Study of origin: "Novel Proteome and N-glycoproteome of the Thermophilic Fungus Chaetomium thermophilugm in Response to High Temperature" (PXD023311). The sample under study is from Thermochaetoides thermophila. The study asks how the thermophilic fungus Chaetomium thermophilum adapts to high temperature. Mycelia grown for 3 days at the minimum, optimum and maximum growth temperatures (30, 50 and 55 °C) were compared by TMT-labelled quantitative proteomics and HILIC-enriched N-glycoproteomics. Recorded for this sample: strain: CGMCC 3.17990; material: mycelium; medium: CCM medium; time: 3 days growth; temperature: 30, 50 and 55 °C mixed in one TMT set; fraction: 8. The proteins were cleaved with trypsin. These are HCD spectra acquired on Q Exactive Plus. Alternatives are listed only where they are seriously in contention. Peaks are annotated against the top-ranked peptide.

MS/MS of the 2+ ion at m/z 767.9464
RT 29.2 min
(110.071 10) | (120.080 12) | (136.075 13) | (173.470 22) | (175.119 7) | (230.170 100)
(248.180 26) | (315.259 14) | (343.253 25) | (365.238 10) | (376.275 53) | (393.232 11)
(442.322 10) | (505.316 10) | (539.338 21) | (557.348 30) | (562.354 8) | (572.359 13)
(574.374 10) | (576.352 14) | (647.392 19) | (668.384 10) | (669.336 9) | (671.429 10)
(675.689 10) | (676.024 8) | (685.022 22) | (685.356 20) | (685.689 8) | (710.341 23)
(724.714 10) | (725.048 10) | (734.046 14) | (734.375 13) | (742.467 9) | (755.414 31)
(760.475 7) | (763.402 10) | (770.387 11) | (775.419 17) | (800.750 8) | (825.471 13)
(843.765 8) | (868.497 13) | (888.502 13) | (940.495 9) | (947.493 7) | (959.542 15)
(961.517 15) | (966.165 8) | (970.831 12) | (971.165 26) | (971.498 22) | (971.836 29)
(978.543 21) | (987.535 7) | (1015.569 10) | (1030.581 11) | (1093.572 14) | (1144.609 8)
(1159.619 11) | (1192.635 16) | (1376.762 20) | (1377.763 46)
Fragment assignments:
tag ion	230.170
a1+	315.259
b1+	343.253
y1+	376.275
b2+	442.322
y2+	505.316
b3-H2O+	539.338
b3+	557.348
y3+	576.352
y4+	647.392
y5-H2O+	742.467
y5+	760.475
b4+	775.419
b5+	888.502
b6+	959.542
y6-NH3+	961.517
y6+	978.543
b7+	1030.581
y7+	1093.572
b8+	1159.619
y8+	1192.635
Possible sequences: {"[TMT6plex]-LVDW[Dioxidation]IAAEK[TMT6plex]": 0.90}
Precursor mass error: -1.7 ppm | Share of listed intensity explained: 42% | Backbone bonds with an ion: 8 of 8 | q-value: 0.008 | From protein: Putative pyridoxal phosphate binding protein (CTHT_0003130, G0RZJ0) | Precursor neutral mass: 1533.878 Da